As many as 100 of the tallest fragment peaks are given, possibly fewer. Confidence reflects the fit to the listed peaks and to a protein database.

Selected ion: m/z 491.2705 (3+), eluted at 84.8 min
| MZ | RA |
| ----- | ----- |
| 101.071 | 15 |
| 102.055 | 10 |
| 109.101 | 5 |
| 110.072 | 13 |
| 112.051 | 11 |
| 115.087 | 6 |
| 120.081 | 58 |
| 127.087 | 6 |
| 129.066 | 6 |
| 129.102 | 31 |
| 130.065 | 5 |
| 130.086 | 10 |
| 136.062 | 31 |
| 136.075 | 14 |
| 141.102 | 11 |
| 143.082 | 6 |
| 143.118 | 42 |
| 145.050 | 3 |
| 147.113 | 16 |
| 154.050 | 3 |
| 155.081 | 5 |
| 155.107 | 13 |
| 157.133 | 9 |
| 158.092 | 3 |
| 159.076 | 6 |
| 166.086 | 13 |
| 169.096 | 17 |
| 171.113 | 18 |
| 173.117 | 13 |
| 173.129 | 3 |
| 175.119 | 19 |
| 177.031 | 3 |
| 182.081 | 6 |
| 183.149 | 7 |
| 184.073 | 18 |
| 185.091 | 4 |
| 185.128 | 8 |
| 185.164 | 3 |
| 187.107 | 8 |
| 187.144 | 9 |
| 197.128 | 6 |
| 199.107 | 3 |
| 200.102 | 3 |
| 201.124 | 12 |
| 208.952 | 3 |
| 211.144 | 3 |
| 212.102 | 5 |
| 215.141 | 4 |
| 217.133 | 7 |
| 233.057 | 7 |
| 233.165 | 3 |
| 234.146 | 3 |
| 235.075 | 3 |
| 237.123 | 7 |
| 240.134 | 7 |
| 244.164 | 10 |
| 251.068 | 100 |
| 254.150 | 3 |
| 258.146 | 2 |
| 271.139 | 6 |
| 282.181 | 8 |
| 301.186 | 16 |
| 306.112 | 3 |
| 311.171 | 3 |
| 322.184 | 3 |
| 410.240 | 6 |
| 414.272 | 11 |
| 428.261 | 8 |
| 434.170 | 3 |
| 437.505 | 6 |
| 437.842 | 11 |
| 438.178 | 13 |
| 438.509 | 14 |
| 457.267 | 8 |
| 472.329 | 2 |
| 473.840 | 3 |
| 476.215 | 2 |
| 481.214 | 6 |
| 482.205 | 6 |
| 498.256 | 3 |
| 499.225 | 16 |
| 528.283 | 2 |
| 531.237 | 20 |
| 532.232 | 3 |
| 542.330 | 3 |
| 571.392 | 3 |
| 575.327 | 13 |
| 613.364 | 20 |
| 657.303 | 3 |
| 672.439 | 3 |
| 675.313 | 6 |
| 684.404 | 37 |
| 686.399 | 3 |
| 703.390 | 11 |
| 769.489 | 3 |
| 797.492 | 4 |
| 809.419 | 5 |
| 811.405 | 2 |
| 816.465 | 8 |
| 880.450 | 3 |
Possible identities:
1. GLSM[+15.9949]AQALAAQLGPK	99%
Explained intensity: 27%; Backbone bonds with an ion: 11 of 14; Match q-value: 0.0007
Peak annotations: 147.113: y(1) +K, 244.164: y(2) +P, 301.186: y(3) +G, 414.272: y(4) +L, 542.330: y(5) +Q, 613.364: y(6) +A, 684.404: y(7) +A, 797.492: y(8) +L, 171.113: b(2) +GL, 258.146: b(3) +S, 476.215: b(5) +M[+15.9949]A, 675.313: b(7) +QA, 129.102: y(1)-H2O, 130.086: y(1)-NH3, 240.134: b(3)-H2O, 657.303: b(7)-H2O, 143.118: a(2), 271.139: int AQA, 306.112: int SM[+15.9949]A, 434.170: int SM[+15.9949]AQ, 101.071: imm Q

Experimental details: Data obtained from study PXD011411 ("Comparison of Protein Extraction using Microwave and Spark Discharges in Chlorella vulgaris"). The analysed material came from Chlorella vulgaris. Proteolysis: trypsin. Mass spectrometer Q Exactive, fragmentation HCD.